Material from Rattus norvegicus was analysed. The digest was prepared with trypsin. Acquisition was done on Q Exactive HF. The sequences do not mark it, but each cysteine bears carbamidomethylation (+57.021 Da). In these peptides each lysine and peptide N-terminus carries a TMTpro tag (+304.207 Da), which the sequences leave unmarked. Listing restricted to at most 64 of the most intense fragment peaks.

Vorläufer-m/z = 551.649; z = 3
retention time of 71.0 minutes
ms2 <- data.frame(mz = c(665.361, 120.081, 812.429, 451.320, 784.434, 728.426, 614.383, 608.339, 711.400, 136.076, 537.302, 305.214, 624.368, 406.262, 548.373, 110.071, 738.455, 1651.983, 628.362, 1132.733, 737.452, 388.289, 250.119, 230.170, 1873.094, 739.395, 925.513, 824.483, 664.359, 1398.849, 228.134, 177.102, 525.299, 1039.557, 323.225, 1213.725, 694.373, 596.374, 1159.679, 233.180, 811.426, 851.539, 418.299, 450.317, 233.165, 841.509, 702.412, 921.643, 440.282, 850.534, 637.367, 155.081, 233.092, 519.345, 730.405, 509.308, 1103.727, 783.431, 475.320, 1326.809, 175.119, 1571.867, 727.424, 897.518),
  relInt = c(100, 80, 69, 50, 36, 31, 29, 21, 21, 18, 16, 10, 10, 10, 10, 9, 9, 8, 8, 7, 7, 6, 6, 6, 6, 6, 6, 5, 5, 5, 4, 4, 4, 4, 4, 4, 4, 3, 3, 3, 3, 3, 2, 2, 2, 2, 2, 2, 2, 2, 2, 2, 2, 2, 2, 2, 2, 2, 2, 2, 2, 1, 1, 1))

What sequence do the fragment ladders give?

For precursor m/z 551.649 and charge 3+: neutral mass 1651.925 Da.

y series, reading in from the C-terminus, initial value water plus a proton (19.018):
y1 451.320: +432.302 = K(+304.21)
y2 614.383: +163.063 = Y
y3 728.426: +114.043 = N
y4 841.509: +113.083 = L/I
Delta (MH+ - last y): 811.42 = residues not identified by this step

b ions, from the N-terminus, starting at a proton (1.007):
b1 406.262: +405.255 = T with the terminal +304.21
b2 537.302: +131.040 = M
b3 608.339: +71.037 = A
b4 665.361: +57.022 = G
b5 812.429: +147.068 = F
b6 925.513: +113.084 = L/I
b7 1039.557: +114.044 = N
Mass difference, last b ion to MH+ minus H2O: 595.36 = a gap (could be K(+304.21) + Y, in either order)

So the match is TMAGFINYK, and its mass works out to 1651.925 Da. Note that the steps do not separate L from I.

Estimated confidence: 99%
Explained peaks:
451.320  y1
614.383  y2
728.426  y3
841.509  y4
406.262  b1
537.302  b2
608.339  b3
665.361  b4
812.429  b5
925.513  b6
1039.557  b7
596.374  y2-18
711.400  y3-17
824.483  y4-17
509.308  a2
637.367  a4
784.434  a5
897.518  a6
228.134  internal IN
120.081  F immonium
136.076  Y immonium
305.214  cleaved tag